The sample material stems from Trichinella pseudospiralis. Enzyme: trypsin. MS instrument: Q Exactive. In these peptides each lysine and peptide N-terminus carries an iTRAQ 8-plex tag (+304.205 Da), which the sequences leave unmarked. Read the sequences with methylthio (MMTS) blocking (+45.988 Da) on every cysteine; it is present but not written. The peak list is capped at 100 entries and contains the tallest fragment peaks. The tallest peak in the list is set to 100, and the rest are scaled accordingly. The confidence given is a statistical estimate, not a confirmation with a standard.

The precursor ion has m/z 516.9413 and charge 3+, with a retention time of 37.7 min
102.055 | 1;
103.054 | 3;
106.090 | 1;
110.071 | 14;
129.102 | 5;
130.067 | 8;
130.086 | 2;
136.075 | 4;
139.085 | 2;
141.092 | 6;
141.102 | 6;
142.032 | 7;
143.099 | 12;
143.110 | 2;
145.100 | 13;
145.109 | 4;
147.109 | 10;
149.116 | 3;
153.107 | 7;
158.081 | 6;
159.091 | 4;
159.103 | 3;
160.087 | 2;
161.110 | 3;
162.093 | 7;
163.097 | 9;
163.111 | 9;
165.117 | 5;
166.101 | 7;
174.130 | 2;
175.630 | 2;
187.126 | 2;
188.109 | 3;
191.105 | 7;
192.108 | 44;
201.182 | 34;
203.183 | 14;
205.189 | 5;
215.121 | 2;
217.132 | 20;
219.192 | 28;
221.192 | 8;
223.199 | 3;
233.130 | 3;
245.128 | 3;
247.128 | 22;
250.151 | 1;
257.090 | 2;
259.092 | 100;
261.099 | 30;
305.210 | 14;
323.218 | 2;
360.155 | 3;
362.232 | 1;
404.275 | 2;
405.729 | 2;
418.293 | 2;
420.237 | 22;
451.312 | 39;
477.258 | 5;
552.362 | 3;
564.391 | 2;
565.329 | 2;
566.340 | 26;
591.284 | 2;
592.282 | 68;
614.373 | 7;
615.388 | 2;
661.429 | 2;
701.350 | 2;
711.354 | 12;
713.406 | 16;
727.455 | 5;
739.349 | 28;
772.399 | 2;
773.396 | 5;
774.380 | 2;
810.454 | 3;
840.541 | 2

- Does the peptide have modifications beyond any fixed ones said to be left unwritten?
  Yes, specifically deamidation on N1.

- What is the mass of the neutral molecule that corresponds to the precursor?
  Using (m/z − 1.00728) × 3, the mass is 1547.802 Da.

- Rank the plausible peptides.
  1. N[Deamidated]GDFPFDK (confident, 99%)

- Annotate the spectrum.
  305.210 = intact tag, 360.155 = DFP internal, 405.729 = y4^2, 420.237 = b1, 451.312 = y1, 477.258 = b2, 566.340 = y2, 592.282 = b3, 711.354 = a4, 713.406 = y3, 739.349 = b4, 810.454 = y4

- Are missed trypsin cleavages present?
  There are none.

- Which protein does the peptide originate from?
  Galectin (GAL-1, A0A0V1KBC1), residues 266 to 273 (shared; other genes: 1).

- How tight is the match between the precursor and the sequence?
  The m/z calculates to 516.9433, so the error is -3.9 ppm.

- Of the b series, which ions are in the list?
  b1, b2, b3 and b4.